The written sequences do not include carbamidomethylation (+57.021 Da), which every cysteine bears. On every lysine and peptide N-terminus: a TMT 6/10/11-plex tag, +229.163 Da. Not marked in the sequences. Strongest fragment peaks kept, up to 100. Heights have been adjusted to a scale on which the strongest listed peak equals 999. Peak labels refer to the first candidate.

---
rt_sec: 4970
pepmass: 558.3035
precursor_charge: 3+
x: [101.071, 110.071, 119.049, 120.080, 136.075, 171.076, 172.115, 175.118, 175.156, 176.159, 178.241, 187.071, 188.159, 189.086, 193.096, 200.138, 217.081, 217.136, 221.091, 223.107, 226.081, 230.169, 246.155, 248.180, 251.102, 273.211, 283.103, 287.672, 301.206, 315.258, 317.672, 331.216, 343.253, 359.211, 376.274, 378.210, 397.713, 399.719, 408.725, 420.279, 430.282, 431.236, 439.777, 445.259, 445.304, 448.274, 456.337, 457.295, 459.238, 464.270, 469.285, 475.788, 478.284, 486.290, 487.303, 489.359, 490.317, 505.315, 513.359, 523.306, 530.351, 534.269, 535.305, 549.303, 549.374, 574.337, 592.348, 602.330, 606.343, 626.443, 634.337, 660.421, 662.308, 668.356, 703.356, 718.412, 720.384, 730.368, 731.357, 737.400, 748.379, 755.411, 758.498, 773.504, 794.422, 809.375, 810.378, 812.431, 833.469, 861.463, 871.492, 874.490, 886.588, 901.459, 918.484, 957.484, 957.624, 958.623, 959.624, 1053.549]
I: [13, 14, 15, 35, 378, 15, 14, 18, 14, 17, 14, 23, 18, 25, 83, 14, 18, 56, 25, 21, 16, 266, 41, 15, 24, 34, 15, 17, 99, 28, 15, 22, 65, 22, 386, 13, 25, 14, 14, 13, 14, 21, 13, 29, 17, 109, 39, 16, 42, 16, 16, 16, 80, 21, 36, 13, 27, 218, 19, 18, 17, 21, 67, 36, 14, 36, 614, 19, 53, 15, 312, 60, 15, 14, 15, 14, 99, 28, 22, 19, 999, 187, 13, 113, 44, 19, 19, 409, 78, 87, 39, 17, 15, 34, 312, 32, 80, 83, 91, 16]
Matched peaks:
748.379	b5
592.348	y3
812.431	y5
376.274	y1
136.075	immonium Y
634.337	b4
918.484	b7
230.169	whole tag
755.411	y4
448.274	b2
720.384	a5
301.206	b1
861.463	b6
193.096	int(GY-CO)
833.469	a6
606.343	a4
794.422	y5-H2O
574.337	y3-H2O
487.303	y2-H2O
120.080	immonium F
901.459	b7-NH3
273.211	a1
730.368	b5-H2O
221.091	int(GY)
189.086	int(SE-CO)
397.713	y5-H2O 2+
251.102	int(YS)
187.071	int(GE)
731.357	b5-NH3
223.107	int(YS-CO)
737.400	y4-H2O
217.081	int(SE)
287.672	y3-H2O 2+
420.279	a2
378.210	y4 2+
Ranking:
1. AFGENIGYSEK - secure
Modifications: only the fixed ones | Chemical formula: C70[13C]8H119N15[15N]2O23 | Calculated monoisotopic mass: 1671.8874 Da | Explained intensity: 72% | Bonds covered: 8 of 10 | Order not fixed by the main ion series: G3-E4, S9-E10

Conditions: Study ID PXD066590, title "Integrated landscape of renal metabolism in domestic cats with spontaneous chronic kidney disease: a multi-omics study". The sample was taken from Felis catus. Conditions of this sample: material: kidney cortex. Cleaved with trypsin. Acquisition was done on Orbitrap Fusion Lumos.